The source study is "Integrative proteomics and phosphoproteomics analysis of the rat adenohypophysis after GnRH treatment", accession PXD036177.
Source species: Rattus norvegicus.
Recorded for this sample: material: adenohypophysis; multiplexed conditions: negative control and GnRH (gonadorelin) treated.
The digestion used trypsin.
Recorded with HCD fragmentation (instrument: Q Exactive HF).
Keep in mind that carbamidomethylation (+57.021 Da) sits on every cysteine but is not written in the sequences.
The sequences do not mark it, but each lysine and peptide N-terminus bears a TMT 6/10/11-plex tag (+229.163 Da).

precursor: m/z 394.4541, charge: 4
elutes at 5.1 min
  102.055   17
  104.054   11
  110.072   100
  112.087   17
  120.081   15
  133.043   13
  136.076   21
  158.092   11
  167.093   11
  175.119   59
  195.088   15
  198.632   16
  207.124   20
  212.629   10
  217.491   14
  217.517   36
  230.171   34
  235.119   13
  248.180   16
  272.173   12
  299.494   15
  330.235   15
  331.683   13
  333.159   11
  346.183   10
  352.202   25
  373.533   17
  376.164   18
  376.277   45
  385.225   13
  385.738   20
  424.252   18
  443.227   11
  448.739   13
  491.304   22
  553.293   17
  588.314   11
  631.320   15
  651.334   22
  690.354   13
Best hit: GHEHPHCDK
Estimated probability: 99%
Calculated monoisotopic mass: 1573.7825 Da
Matched intensity: 40%
Bonds covered: 6 of 8
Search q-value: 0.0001
Neutral mass: 1573.787 Da
Ion assignments:
  102.055   17 <E immonium>
  104.054   11 <none>
  110.072   100 <H immonium>
  112.087   17 <none>
  120.081   15 <none>
  133.043   13 <C(cam) immonium>
  136.076   21 <none>
  158.092   11 <none>
  167.093   11 <none>
  175.119   59 <none>
  195.088   15 <none>
  198.632   16 <none>
  207.124   20 <none>
  212.629   10 <b(2)++>
  217.491   14 <none>
  217.517   36 <none>
  230.171   34 <tag ion>
  235.119   13 <none>
  248.180   16 <none>
  272.173   12 <none>
  299.494   15 <none>
  330.235   15 <none>
  331.683   13 <none>
  333.159   11 <none>
  346.183   10 <none>
  352.202   25 <none>
  373.533   17 <none>
  376.164   18 <none>
  376.277   45 <y(1)>
  385.225   13 <none>
  385.738   20 <none>
  424.252   18 <b(2)>
  443.227   11 <y(5)++>
  448.739   13 <none>
  491.304   22 <y(2)>
  553.293   17 <b(3)>
  588.314   11 <none>
  631.320   15 <none>
  651.334   22 <y(3)>
  690.354   13 <b(4)>